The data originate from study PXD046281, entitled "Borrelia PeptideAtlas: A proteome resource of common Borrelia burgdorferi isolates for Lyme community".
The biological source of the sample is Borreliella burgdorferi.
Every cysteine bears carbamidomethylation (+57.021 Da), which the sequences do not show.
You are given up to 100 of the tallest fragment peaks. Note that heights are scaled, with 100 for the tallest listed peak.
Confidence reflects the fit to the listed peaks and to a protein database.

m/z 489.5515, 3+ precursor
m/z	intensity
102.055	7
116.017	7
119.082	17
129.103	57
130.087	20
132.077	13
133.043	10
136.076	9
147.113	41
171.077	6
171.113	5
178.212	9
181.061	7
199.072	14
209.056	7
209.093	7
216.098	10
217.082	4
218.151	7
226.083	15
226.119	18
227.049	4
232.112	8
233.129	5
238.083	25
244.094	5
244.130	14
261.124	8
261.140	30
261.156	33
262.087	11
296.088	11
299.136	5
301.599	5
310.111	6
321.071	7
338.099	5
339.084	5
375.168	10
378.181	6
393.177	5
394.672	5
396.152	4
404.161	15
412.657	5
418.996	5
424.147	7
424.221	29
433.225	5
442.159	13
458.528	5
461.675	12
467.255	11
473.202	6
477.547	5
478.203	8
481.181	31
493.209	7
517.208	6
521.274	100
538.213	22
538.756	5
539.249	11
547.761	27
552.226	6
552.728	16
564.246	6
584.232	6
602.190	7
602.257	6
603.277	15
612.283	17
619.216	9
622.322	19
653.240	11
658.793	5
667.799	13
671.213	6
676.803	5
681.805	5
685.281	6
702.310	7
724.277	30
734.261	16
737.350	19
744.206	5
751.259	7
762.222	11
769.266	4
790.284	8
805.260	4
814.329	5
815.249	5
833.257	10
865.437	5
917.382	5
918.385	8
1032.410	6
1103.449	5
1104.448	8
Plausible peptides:
* N[Deamidated]QENDKDTPYNK	0.70
* NQ[Deamidated]ENDKDTPYNK	0.25
Localization is not certain.
Fragment matches (top candidate):
521.274	y4
129.103	y1-H2O
147.113	y1
261.156	y2
261.140	y4++
424.221	y3
547.761	y9++
130.087	y1-NH3
737.350	y6
622.322	y5
612.283	y10++
603.277	y10-H2O++
226.083	b2-H2O
244.130	y2-NH3
667.799	y11-NH3++
539.249	y9-NH3++
216.098	a2
375.168	internal PYN
136.076	immonium Y
102.055	immonium E
473.202	internal NDKD
244.094	b2
538.756	y9-H2O++
433.225	y7++
865.437	y7